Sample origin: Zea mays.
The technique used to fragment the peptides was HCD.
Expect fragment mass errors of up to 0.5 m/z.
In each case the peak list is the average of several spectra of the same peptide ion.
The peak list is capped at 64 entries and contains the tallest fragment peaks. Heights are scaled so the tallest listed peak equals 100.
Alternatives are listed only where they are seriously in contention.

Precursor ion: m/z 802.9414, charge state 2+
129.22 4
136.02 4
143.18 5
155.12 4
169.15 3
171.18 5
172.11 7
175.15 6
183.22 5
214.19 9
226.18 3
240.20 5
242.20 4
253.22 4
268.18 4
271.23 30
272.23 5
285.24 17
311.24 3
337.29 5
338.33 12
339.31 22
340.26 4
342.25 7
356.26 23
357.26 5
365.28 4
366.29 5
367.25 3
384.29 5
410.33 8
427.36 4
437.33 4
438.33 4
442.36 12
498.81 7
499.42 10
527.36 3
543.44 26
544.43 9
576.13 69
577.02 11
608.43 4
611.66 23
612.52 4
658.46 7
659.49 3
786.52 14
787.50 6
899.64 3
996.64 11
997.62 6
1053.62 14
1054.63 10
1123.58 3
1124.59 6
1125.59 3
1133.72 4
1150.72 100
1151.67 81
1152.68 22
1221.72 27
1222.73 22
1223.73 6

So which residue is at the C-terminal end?
R, arginine.

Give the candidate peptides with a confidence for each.
VNGIAPGPIQDTPGLR, probability 0.99

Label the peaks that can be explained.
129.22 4 ?
136.02 4 ?
143.18 5 ?
155.12 4 ?
169.15 3 ?
171.18 5 ?
172.11 7 ?
175.15 6 y1
183.22 5 ?
214.19 9 b2
226.18 3 ?
240.20 5 ?
242.20 4 ?
253.22 4 b3-H2O
268.18 4 ?
271.23 30 b3
272.23 5 ?
285.24 17 ?
311.24 3 ?
337.29 5 ?
338.33 12 ?
339.31 22 ?
340.26 4 ?
342.25 7 ?
356.26 23 a4
357.26 5 ?
365.28 4 ?
366.29 5 b4-H2O
367.25 3 ?
384.29 5 b4
410.33 8 ?
427.36 4 a5
437.33 4 b5-H2O
438.33 4 b5-NH3
442.36 12 y4
498.81 7 y9^2
499.42 10 ?
527.36 3 y10^2
543.44 26 y5
544.43 9 y5 13C
576.13 69 y11^2
577.02 11 ?
608.43 4 ?
611.66 23 y12^2
612.52 4 ?
658.46 7 y6
659.49 3 y6 13C
786.52 14 y7
787.50 6 y7 13C
899.64 3 y8
996.64 11 y9
997.62 6 y9 13C
1053.62 14 y10
1054.63 10 y10 13C
1123.58 3 ?
1124.59 6 ?
1125.59 3 ?
1133.72 4 y11-NH3
1150.72 100 y11
1151.67 81 y11 13C
1152.68 22 ?
1221.72 27 y12
1222.73 22 y12 13C
1223.73 6 ?

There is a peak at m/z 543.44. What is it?
The ion observed at m/z 543.44 is y5. It represents the last 5 residues (TPGLR), charge 1+.

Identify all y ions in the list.
y1, y4, y5, y6, y7, y8, y9, y10, y11 and y12.